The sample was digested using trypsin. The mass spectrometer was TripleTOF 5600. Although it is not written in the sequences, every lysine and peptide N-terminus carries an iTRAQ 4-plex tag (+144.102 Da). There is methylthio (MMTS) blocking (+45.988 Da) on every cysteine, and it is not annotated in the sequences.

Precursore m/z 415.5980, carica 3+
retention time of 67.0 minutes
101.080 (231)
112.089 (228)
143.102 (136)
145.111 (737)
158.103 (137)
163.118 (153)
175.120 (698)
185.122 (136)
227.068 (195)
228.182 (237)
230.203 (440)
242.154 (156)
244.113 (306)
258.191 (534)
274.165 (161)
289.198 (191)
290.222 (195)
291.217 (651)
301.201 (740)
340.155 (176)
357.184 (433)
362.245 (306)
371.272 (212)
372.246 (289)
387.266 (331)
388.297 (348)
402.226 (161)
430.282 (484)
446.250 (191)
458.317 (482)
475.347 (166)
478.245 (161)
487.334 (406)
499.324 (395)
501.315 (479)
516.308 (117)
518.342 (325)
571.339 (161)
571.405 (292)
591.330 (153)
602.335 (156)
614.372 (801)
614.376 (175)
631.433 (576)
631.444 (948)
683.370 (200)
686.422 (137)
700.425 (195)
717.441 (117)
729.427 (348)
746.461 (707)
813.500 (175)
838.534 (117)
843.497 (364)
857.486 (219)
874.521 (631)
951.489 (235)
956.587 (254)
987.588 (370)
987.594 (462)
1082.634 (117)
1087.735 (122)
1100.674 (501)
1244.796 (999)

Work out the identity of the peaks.
175.120 (y1) | 518.342 (y3) | 631.433 (y4) | 746.461 (y5) | 874.521 (y6) | 987.594 (y7) | 258.191 (b1) | 371.272 (b2) | 499.324 (b3) | 614.372 (b4) | 430.282 (y2-NH3) | 501.315 (y3-NH3) | 729.427 (y5-NH3) | 857.486 (y6-NH3) | 230.203 (a1)

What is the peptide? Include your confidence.
ILQDLAKR, 99%